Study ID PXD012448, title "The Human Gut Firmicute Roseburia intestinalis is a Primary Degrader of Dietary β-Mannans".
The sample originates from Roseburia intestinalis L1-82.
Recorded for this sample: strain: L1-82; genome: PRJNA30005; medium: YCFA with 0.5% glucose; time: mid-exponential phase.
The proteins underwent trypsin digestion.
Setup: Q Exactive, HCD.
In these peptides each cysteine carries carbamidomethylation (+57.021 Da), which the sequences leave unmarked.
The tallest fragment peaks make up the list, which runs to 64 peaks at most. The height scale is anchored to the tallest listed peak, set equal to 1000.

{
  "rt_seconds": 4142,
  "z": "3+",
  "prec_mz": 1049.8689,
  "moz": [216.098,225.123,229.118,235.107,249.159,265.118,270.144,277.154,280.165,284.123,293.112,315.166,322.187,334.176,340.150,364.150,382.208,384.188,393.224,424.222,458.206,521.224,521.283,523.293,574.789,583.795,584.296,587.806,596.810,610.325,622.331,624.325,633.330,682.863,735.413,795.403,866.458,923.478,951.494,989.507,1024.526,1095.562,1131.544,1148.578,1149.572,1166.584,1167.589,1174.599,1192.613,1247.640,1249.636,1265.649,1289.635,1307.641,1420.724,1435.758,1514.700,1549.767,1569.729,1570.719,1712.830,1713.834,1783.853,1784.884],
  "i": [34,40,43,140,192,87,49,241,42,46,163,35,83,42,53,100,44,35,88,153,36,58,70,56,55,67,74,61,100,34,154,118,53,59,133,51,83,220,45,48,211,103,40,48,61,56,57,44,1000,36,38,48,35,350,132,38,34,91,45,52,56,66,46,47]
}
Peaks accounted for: 322.187 is y2 +FR, 393.224 is y3 +A, 521.283 is y4 +Q, 622.331 is y5 +T, 735.413 is y6 +L, 866.458 is y7 +M, 923.478 is y8 +G, 1024.526 is y9 +T, 1095.562 is y10 +A, 1192.613 is y11 +P, 596.810 is y11^2, 1307.641 is y12 +D, 1420.724 is y13 +I, 1549.767 is y14 +E, 1712.830 is y15 +Y, 1783.853 is y16 +A, 1148.578 is y21^2, 277.154 is b2 +YL, 424.222 is b3 +F, 523.293 is b4 +V, 610.325 is b5 +S, 795.403 is b7 +NA, 951.494 is b9 +GV, 1166.584 is b11 +NT, 1265.649 is b12 +V, 1435.758 is b14 +VA, 1174.599 is y11-H2O, 587.806 is y11-H2O^2, 1289.635 is y12-H2O, 1247.640 is b12-H2O, 249.159 is a2, 216.098 is NT internal, 229.118 is ID internal, 235.107 is AY internal, 265.118 is YE-CO internal, 270.144 is PAT internal, 284.123 is DPA internal, 293.112 is YE internal, 315.166 is VNT internal, 334.176 is FVS internal, 364.150 is AYE internal, 458.206 is PATGM internal, 521.224 is YEID internal, 1167.589 is b11 13C, 1713.834 is y15 13C
Top hit: YLFVSNAGVNTVVAYEIDPATGMLTQAFR
ID confidence: confident
Calculated monoisotopic mass: 3146.5747 Da
Precursor error: +3.2 ppm
Share of listed intensity explained: 83%
Bond coverage: 24 of 28
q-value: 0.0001
Observed mass: 3146.585 Da